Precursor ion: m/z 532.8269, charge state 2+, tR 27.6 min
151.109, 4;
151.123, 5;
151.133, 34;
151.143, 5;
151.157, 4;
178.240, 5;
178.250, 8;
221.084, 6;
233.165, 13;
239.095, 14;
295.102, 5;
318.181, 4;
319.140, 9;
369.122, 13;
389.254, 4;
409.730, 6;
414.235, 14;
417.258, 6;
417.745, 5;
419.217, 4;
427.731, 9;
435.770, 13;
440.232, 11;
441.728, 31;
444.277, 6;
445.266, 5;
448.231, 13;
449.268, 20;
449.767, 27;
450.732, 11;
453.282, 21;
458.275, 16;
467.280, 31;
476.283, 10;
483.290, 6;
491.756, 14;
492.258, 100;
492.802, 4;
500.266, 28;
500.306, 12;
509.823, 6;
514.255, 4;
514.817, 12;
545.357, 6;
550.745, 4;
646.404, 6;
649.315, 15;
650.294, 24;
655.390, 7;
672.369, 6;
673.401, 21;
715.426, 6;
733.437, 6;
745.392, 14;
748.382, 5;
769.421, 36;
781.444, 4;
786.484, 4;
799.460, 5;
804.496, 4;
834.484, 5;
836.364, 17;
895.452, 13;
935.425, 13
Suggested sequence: FLRKTSTVL
Estimated confidence: 0.90
Close rivals: nothing close
Precursor error: +0.3 ppm
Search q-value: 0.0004
From protein: Gem-associated protein 4 (GEMIN4, P57678)
Location: 386-394
Neutral mass: 1063.639 Da
Annotated peaks: 233.17 = a2; 417.26 = b3; 417.75 = b7^2; 458.28 = b8-H2O^2; 467.28 = b8^2; 545.36 = b4; 646.40 = b5; 715.43 = b6-H2O; 733.44 = b6; 786.48 = y7-H2O; 804.50 = y7; 834.48 = b7

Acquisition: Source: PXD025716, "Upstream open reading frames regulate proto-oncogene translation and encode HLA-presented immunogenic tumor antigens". Species sampled: Homo sapiens. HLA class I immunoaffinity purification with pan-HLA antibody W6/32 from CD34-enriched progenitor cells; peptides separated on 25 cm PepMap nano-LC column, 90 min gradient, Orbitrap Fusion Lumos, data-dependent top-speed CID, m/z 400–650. Recorded for this sample: material: CD34-enriched hematopoietic progenitor cells from mobilized blood; clinical group: benign (no hematological malignancy); extract: HLA class I peptides (W6/32 immunoaffinity); method: nano-LC-MS/MS, Orbitrap Fusion Lumos, CID, positive. No enzymatic digestion preceded the measurement of these peptides. Fragment ions were generated by CID.